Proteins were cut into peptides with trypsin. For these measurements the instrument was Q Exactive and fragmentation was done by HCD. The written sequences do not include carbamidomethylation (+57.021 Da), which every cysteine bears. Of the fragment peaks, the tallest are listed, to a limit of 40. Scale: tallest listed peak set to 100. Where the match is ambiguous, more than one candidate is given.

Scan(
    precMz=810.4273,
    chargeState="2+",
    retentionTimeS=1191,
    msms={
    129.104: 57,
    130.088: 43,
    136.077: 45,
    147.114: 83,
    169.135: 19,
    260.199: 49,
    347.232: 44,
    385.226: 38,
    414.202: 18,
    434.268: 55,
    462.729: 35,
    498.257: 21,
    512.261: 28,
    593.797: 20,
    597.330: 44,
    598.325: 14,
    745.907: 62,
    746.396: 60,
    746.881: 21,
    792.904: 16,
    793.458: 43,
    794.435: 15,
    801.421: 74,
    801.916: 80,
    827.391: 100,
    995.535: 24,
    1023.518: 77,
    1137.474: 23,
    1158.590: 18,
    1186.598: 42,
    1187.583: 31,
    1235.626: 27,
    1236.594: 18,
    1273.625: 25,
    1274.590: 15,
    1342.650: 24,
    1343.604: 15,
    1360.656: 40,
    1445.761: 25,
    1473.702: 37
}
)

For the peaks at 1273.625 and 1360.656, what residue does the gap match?
Gap: 87.031 | Match: serine (S) | Residue mass: 87.032

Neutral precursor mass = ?
1618.840 Da, where the mass equals 2 times (m/z − 1.00728).

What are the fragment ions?
y1-H2O 129.104 | y1-NH3 130.088 | immonium Y 136.077 | y1 147.114 | y2 260.199 | y3 347.232 | b3 385.226 | b7++ 414.202 | y4 434.268 | b8++ 462.729 | b9++ 512.261 | b10++ 593.797 | y5 597.330 | y13++ 745.907 | y7 793.458 | precursor-H2O++ 801.421 | precursor-NH3++ 801.916 | b7 827.391 | b9 1023.518 | a10 1158.590 | b10 1186.598 | y11 1235.626 | b11 1273.625 | b12-H2O 1342.650 | b12-NH3 1343.604 | b12 1360.656

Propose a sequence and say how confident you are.
EVRPCGQPVYSSLK
How sure: confident, 99%

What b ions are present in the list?
b3, b7, b8, b9, b10, b11 and b12.

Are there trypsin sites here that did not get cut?
No site was missed.

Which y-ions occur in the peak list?
y1, y2, y3, y4, y5, y7, y11 and y13.